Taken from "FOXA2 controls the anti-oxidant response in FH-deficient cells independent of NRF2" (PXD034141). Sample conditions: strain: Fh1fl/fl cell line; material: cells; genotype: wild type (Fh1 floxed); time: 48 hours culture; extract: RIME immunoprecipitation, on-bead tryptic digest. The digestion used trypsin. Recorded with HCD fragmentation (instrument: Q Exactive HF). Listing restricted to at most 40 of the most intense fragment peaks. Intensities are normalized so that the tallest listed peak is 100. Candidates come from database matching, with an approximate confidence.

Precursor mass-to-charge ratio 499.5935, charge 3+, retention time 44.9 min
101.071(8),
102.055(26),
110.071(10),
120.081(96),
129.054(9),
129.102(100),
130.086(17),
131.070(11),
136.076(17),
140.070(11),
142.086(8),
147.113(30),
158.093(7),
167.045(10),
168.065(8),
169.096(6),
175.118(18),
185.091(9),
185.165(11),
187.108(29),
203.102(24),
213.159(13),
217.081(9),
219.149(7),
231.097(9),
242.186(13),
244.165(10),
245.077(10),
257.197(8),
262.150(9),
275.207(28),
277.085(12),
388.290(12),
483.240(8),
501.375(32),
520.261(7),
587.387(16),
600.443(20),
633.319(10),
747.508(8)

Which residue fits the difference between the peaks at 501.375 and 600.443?
The match is valine (V): gap 99.068, residue mass 99.068.

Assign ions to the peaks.
102.055 [E immonium], 120.081 [F immonium], 129.102 [y1-H2O], 130.086 [y1-NH3], 147.113 [y1], 203.102 [a2], 231.097 [b2], 257.197 [y2-H2O], 275.207 [y2], 388.290 [y3], 501.375 [y4], 600.443 [y5], 747.508 [y6]

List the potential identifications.
TEM[Oxidation]ENEFVLIKK - 0.99

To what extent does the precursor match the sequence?
Calculation gives m/z 499.5937, hence an error of -0.4 ppm.

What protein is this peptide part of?
Keratin, type II cytoskeletal 8 (Krt8, P11679), residues 193 to 204.

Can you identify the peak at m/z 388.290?
m/z: 388.290 | Ion: y3 | Description: the last 3 residues (IKK), charge 1+

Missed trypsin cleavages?
Count: 1. Location: after K11.